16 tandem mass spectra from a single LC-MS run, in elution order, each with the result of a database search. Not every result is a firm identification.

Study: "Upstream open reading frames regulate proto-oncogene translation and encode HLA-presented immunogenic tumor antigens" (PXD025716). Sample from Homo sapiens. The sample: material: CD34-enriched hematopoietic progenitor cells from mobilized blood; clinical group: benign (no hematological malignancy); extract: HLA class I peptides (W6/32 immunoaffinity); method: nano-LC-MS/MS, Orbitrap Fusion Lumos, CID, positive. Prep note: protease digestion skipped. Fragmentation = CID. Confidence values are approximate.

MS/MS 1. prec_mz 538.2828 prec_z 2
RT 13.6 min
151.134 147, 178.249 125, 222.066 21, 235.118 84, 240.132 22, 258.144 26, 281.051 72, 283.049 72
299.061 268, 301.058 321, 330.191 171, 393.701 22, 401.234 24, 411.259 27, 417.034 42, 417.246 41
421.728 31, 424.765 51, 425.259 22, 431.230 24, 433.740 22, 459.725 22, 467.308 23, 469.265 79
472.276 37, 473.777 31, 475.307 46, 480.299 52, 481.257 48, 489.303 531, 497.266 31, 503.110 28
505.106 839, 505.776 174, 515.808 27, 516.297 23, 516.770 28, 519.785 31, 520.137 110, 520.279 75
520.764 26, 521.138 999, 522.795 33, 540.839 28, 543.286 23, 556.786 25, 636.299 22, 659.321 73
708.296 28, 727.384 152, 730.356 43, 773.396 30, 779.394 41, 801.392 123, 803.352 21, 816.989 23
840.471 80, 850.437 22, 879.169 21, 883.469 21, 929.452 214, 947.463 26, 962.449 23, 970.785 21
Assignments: y4 at 417.246 | b3 +MLR at 401.234 | b5 +EE at 659.321 | b6 +A at 730.356 | b7 +A at 801.392 | b8 +Q at 929.452 | y2-NH3 at 258.144 | a7 at 773.396
Top hit: MLREEAAQK
Chance of being right: 0.85

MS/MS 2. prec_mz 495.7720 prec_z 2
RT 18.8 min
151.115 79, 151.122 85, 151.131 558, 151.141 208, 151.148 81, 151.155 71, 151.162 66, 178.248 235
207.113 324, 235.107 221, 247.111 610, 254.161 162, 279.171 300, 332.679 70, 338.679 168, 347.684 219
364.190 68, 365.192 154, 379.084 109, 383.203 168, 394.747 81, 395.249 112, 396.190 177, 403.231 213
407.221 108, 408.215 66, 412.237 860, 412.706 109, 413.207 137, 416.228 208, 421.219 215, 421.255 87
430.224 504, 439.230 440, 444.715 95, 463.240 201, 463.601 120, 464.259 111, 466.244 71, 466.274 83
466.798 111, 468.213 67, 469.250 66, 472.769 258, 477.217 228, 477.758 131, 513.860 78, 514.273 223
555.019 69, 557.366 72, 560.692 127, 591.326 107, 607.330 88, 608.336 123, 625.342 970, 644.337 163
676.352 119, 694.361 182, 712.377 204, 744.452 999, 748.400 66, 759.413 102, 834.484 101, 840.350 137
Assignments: y2 +FL at 279.171 | y5 +NKS at 608.336 | b2 +RP at 254.161 | b3 +E at 383.203 | b5 +NK at 625.342 | b6 +S at 712.377 | b7++ +F at 430.224 | b3-H2O at 365.192 | b5-H2O at 607.330 | b6-H2O at 694.361 | b6-H2O++ at 347.684 | b7-H2O++ at 421.219
Top hit: RPENKSFL
Chance of being right: 0.99

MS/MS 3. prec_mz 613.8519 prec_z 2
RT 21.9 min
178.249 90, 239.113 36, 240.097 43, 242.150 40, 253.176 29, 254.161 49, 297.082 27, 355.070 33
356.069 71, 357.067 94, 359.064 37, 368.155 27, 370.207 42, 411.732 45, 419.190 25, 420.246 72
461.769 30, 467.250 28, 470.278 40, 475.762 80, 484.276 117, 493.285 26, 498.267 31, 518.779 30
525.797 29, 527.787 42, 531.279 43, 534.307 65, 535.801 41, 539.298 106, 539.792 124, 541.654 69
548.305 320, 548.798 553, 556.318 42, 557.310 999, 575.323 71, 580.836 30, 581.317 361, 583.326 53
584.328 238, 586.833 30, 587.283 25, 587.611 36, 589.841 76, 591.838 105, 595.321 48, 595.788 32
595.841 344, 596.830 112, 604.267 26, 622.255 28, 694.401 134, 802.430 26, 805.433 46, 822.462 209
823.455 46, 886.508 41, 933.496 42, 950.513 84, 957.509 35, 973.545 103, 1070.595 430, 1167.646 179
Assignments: -
Top hit: unknown

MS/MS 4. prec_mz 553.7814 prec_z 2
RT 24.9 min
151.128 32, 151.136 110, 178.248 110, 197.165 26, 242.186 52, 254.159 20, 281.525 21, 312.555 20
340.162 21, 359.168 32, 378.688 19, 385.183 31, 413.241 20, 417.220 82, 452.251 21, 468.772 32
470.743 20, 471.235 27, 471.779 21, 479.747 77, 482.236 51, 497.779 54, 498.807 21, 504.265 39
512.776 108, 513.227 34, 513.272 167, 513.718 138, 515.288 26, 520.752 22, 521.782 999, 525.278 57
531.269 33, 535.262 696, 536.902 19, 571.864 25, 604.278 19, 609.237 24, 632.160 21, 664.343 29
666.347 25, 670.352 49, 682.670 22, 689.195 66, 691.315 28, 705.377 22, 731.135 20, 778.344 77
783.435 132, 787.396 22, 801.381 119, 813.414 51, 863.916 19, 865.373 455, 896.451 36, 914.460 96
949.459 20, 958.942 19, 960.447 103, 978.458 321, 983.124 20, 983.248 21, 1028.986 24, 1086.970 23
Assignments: -
Top hit: unknown

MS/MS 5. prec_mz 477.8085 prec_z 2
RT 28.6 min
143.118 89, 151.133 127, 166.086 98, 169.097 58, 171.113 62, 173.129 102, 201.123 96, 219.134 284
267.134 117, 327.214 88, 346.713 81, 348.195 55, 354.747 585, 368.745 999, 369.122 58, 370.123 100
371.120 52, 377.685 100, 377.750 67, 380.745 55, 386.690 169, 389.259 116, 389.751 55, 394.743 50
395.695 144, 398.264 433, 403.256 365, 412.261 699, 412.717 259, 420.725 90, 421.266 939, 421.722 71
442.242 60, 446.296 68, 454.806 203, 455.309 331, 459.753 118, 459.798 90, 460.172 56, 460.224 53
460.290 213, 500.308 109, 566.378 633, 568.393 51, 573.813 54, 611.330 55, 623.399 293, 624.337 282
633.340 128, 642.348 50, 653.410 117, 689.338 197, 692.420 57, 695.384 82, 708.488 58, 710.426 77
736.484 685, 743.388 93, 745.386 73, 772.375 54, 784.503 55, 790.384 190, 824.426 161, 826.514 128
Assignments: y2 +SL at 219.134 | y4 +AI at 403.256 | y5 +P at 500.308 | y7 +RK at 784.503 | b2 +AV at 171.113 | b3 +R at 327.214 | b4 +K at 455.309 | b6 +PA at 623.399 | b7 +I at 736.484 | b7++ at 368.745 | b8++ +S at 412.261 | y2-H2O at 201.123 | a2 at 143.118 | a7 at 708.488
Top hit: AVRKPAISL
Chance of being right: 0.99

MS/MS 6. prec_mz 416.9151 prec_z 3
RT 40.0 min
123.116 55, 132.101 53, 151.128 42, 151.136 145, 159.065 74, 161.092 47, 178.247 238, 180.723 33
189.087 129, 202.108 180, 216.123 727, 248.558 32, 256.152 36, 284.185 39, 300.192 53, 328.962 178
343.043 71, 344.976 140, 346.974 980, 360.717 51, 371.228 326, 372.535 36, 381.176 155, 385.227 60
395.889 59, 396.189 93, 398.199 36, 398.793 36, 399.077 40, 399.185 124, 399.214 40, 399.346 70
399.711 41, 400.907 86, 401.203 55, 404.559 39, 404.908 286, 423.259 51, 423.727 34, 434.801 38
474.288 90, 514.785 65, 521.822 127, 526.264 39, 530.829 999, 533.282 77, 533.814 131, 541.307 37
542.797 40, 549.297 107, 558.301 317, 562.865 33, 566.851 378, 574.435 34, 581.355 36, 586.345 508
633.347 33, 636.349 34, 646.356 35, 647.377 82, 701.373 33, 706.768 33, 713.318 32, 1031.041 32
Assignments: -
Top hit: no reliable match

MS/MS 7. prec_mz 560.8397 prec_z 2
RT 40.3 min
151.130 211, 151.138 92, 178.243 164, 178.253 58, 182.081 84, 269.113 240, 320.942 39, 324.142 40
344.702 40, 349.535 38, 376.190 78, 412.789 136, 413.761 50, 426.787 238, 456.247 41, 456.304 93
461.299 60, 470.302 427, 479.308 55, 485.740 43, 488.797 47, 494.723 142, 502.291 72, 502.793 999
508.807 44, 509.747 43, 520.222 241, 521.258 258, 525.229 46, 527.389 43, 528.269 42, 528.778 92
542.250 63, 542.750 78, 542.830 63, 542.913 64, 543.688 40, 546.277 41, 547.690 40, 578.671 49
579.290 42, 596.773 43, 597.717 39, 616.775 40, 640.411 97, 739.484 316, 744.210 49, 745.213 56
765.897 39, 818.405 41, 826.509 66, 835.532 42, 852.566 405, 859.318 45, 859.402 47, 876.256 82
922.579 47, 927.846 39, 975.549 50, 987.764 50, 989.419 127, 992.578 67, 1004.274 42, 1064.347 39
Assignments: y1 +Y at 182.081 | y2 +S at 269.113 | y8 at 992.578 | b5 at 640.411 | b6 +V at 739.484 | b7 +L at 852.566 | b7++ at 426.787 | b8++ +S at 470.302 | y8-NH3 at 975.549 | b7-NH3 at 835.532 | b8-NH3 at 922.579 | b8-H2O++ at 461.299
Top hit: KIREIVLSY
Chance of being right: 0.85

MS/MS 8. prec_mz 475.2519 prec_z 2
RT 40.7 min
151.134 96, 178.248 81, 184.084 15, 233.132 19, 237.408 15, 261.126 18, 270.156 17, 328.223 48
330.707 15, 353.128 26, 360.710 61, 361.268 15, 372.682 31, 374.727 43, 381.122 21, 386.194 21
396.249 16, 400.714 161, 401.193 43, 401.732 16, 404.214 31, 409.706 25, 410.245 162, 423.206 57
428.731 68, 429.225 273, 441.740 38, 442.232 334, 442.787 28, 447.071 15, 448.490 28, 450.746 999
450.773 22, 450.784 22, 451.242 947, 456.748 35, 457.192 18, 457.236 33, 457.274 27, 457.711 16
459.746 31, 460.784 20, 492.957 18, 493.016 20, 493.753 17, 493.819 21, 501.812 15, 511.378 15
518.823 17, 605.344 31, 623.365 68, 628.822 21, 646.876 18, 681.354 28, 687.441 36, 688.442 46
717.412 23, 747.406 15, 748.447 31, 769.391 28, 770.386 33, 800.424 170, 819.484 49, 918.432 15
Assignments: y4 at 451.242 | b8 at 769.391 | y7-H2O at 747.406
Top hit: SPSRARGGY-(-0.98)
Chance of being right: 0.30
Not ruled out: AGTAGAFLLE 0.10

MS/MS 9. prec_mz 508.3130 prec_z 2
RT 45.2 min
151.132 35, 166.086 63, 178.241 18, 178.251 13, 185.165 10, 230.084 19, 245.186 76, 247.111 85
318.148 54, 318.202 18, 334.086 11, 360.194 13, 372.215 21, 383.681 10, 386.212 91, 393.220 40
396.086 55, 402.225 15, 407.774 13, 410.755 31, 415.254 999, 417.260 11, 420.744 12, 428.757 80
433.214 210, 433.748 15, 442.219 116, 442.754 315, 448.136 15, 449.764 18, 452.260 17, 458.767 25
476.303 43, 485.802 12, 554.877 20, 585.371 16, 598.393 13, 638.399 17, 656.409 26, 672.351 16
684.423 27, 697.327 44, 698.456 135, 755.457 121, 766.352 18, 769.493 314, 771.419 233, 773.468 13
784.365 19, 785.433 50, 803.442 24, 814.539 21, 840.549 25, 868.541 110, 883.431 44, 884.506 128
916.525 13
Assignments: y6 at 684.423 | y7 +A at 755.457 | y8 +L at 868.541
Top hit: FLALPVDLK
Chance of being right: 0.45
Not ruled out: FIGPVEKLI 0.20
Probably mixed in: VM(+15.99)APRTVLL, charge 2, m/z 508.30; its peaks: y2 at 245.186 | b2 at 247.111 | b3 at 318.148 | b6 at 672.351 | y6 at 698.456 | y7 at 769.493 | b7 at 771.419 | b8 at 884.506 | y8 at 916.525

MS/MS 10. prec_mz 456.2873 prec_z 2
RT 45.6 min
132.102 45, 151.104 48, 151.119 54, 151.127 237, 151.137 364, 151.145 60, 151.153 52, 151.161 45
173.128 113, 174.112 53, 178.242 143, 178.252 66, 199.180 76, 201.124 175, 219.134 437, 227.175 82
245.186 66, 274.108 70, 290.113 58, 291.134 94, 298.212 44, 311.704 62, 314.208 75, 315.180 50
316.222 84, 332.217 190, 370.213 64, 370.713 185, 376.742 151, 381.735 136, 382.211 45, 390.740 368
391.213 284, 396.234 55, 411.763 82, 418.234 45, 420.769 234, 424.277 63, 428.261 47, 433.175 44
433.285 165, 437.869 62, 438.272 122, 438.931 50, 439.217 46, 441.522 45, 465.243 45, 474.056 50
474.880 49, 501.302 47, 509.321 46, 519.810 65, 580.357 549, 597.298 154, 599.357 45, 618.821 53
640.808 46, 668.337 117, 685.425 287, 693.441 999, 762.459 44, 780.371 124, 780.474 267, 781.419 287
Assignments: y1 +L at 132.102 | y2 +S at 219.134 | y3 +L at 332.217 | y8++ at 420.769 | b4 at 396.234 | b6 +AI at 580.357 | b7 +L at 693.441 | b8 +S at 780.474 | b8++ at 390.740 | y2-H2O at 201.124 | y3-H2O at 314.208 | y8-H2O++ at 411.763 | b8-H2O at 762.459 | b8-H2O++ at 381.735 | IL-CO internal at 199.180 | IL internal at 227.175 | AIL internal at 298.212 | PARAI internal at 509.321
Top hit: APARAILSL
Chance of being right: 0.90

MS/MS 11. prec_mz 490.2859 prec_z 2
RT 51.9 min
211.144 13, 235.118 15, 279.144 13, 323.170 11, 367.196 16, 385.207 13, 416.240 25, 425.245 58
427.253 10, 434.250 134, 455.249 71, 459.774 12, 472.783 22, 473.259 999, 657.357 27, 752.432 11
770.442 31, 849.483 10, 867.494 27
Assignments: -
Top hit: not identified

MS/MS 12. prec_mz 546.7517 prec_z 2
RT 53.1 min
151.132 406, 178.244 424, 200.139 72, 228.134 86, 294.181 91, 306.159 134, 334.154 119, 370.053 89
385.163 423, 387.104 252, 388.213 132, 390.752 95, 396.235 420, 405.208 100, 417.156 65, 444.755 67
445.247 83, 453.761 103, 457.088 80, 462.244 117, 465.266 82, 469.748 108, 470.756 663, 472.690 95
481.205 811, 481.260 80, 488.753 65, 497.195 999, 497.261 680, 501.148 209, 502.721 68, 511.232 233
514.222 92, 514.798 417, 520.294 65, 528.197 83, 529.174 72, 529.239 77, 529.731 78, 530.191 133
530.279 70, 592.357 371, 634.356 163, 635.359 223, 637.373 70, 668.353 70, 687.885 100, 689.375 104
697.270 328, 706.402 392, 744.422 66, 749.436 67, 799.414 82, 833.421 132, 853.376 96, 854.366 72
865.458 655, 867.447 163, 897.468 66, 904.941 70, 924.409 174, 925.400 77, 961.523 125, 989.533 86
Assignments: y4 at 497.195 | y6 +EA at 697.270 | y8 +RA at 924.409 | y9++ +P at 511.232 | b4 at 396.235 | y9-NH3++ at 502.721
Top hit: APRAEAEDSF
Chance of being right: 0.25

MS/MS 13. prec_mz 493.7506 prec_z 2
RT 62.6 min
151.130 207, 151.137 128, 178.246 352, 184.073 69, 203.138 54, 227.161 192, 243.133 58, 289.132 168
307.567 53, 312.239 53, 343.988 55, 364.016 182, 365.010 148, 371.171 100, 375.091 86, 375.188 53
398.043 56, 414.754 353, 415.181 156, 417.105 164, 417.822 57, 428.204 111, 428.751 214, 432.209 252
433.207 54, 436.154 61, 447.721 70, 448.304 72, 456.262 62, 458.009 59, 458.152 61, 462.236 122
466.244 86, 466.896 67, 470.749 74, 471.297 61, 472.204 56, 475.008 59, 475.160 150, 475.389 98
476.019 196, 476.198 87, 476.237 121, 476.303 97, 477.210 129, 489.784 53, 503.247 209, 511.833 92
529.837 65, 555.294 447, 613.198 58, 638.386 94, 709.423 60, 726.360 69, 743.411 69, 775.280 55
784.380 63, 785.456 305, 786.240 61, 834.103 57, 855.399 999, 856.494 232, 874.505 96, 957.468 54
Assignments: y3 +NEL at 375.188 | y4 +G at 432.209 | y5 +A at 503.247 | b3 +SPW at 371.171 | b5 +LA at 555.294 | b7 +GN at 726.360 | b8 +E at 855.399 | y2-H2O at 243.133 | y4-NH3 at 415.181 | b4-H2O at 466.244
Top hit: SPWLAGNEL
Chance of being right: 0.99

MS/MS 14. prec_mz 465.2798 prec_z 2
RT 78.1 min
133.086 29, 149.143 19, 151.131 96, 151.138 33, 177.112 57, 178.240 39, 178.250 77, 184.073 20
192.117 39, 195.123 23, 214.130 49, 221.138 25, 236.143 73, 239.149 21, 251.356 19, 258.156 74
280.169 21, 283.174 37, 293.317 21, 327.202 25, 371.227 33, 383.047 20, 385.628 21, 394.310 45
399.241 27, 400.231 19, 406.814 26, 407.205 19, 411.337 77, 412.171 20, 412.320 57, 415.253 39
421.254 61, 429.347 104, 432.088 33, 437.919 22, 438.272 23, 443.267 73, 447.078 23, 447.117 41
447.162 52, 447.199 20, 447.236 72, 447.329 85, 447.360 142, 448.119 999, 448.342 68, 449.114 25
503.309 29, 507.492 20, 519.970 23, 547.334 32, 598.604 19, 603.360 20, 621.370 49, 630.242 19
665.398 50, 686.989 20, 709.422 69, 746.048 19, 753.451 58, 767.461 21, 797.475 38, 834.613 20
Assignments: -
Top hit: unassigned

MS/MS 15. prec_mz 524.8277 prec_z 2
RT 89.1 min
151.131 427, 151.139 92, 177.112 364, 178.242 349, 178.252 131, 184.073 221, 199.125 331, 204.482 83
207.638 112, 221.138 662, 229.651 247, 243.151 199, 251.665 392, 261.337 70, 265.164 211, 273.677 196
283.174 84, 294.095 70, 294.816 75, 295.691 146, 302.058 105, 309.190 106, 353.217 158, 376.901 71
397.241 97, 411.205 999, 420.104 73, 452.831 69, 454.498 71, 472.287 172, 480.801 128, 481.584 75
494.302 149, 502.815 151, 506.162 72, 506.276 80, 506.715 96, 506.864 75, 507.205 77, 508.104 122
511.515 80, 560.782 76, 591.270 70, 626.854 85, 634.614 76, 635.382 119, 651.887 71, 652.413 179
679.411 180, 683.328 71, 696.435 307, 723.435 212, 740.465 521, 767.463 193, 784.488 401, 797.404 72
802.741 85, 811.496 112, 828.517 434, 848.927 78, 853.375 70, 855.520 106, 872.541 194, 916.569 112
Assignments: -
Top hit: unknown

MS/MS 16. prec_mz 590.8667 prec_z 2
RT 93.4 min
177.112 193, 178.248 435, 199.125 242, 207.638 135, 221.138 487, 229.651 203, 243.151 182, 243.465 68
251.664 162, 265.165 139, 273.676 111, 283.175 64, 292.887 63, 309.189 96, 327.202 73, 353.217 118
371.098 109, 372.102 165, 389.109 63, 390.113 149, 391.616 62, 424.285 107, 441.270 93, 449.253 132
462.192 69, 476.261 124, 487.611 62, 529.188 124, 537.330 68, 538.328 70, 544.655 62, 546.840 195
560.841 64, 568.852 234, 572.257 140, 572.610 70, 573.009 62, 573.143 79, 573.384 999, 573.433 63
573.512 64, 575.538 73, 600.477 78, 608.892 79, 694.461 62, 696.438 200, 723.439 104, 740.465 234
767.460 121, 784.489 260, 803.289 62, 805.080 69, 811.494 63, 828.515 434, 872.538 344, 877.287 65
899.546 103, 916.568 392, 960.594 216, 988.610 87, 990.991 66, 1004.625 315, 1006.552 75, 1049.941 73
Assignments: -
Top hit: not identified